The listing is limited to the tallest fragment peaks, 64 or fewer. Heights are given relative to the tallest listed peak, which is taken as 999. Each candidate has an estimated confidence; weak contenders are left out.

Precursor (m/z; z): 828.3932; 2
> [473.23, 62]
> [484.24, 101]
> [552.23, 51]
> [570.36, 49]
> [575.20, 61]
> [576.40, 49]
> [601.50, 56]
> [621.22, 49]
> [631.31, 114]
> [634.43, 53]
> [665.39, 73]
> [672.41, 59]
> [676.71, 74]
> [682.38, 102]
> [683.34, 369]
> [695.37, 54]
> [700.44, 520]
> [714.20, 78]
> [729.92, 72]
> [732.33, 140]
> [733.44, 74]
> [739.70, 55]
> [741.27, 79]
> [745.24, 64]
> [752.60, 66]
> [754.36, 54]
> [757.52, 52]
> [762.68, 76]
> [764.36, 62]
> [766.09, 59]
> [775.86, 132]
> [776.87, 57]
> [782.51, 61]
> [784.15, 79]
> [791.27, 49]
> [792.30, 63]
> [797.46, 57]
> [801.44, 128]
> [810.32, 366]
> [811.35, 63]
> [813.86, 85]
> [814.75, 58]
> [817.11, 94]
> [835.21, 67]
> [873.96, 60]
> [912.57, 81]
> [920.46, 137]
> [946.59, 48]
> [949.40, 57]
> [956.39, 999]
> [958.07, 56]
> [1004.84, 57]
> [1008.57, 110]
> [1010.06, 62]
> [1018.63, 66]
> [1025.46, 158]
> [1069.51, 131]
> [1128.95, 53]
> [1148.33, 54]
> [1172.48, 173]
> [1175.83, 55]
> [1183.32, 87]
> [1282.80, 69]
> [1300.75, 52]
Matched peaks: [(484.24, "y4"), (631.31, "y5 +F"), (956.39, "y8 +PDL"), (1069.51, "y9 +L"), (473.23, "b4"), (700.44, "b6 +NL"), (797.46, "b7 +P"), (912.57, "b8 +D"), (1025.46, "b9 +L"), (1172.48, "b10 +F"), (1300.75, "b11 +Q"), (570.36, "b5-NH3"), (682.38, "b6-H2O"), (683.34, "b6-NH3"), (1008.57, "b9-NH3"), (672.41, "a6")]
Sequences that fit: {"TEIENLPDLFQYSS": 0.99}
Modified residues: none
Monoisotopic mass: 1654.7726 Da
Precursor error: -0.5 ppm
Intensity explained: 46%
Bond coverage: 8 of 13
Measured neutral mass: 1654.772 Da
Termini: one end was not made by the enzyme
Stretches of unproven order: T1-E4, Y12-S14

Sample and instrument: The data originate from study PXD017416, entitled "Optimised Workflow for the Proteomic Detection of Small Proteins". It compares small protein enrichment on small-pore solid phase material, alternative proteases to trypsin (Lys-C, Arg-C, chymotrypsin) and a proteogenomic search database, and applies the protocol to cells grown under 14 conditions. Recorded for this sample: organism: Bacillus subtilis; strain: 168 trp+; material: cells; extract: Arg-C digest; method: LTQ Orbitrap Elite, CID. Digestion: trypsin. How were the ions fragmented? By CID. MS2 resolution: low (0.5 m/z tolerance).